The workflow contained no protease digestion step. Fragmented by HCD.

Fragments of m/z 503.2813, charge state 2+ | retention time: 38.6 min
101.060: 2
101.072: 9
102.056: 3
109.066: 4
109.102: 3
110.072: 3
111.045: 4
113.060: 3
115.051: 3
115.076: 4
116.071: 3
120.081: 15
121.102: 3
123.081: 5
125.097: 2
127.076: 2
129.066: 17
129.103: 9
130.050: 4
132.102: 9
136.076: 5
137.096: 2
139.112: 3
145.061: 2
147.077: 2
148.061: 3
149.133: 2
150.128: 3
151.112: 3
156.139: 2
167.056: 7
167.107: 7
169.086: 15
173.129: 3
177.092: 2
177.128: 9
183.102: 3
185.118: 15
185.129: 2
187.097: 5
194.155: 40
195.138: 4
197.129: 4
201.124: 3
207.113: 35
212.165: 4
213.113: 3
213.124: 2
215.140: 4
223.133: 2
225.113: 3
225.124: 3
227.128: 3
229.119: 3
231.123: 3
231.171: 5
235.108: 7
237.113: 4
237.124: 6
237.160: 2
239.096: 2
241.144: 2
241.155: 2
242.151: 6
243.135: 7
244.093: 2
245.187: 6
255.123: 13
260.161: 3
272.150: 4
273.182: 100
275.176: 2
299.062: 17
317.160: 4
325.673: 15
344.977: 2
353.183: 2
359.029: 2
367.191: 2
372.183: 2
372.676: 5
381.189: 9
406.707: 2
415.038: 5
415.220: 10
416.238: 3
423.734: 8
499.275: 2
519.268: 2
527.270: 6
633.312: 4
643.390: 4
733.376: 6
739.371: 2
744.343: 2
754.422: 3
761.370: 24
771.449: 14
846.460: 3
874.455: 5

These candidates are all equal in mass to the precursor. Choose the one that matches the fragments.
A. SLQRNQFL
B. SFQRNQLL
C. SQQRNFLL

Candidate B: SFQRNQLL.

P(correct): 0.99
Identified fragments: 132.102 -> y1, 245.187 -> y2, 643.390 -> y5, 771.449 -> y6, 235.108 -> b2, 519.268 -> b4, 633.312 -> b5, 317.160 -> b5++, 761.370 -> b6, 381.189 -> b6++, 874.455 -> b7, 754.422 -> y6-NH3, 744.343 -> b6-NH3, 372.183 -> b6-H2O++, 372.676 -> b6-NH3++, 207.113 -> a2, 733.376 -> a6, 846.460 -> a7, 527.270 -> int. QRNQ, 101.072 -> imm. Q, 120.081 -> imm. F